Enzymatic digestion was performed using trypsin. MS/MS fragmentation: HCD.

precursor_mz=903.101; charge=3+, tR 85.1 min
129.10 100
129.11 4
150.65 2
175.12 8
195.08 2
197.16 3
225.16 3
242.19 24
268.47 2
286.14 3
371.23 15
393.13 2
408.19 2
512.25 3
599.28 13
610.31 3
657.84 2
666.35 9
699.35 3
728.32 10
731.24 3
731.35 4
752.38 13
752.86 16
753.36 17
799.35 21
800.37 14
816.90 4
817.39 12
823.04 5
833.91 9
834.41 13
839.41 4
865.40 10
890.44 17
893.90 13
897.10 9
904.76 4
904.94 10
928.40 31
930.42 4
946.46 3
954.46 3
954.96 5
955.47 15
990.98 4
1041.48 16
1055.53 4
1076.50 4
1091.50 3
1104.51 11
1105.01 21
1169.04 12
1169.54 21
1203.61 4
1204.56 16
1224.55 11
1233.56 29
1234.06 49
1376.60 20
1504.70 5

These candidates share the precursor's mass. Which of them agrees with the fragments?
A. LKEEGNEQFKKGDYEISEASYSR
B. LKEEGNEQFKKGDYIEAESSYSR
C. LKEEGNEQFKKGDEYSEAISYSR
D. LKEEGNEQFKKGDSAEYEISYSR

LKEEGNEQFKKGDYIEAESSYSR, listed as B. A count of matched b and y ions gives 22 for A, 25 for B, 18 for C and 18 for D.

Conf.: very strong, 99%
Peak identities:
175.12	y1
225.16	b2-NH3
242.19	b2
371.23	b3
408.19	y3-NH3
512.25	y4
599.28	y5
657.84	b11-NH3++
666.35	b11++
728.32	y6
752.38	b13++
752.86	y13++
799.35	y7
800.37	b7
816.90	y14++
833.91	b14++
834.41	b14++ M+1
865.40	y22+++
890.44	b15++
897.10	precursor-H2O+++
928.40	y8
946.46	b16-NH3++
954.46	y16++
954.96	b16++
1041.48	y9
1104.51	y19++
1105.01	y19++ M+1
1169.04	y20++
1169.54	y20++ M+1
1203.61	b10
1204.56	y10
1224.55	y21-H2O++
1233.56	y21++
1234.06	y21++ M+1
1376.60	y12
1504.70	y13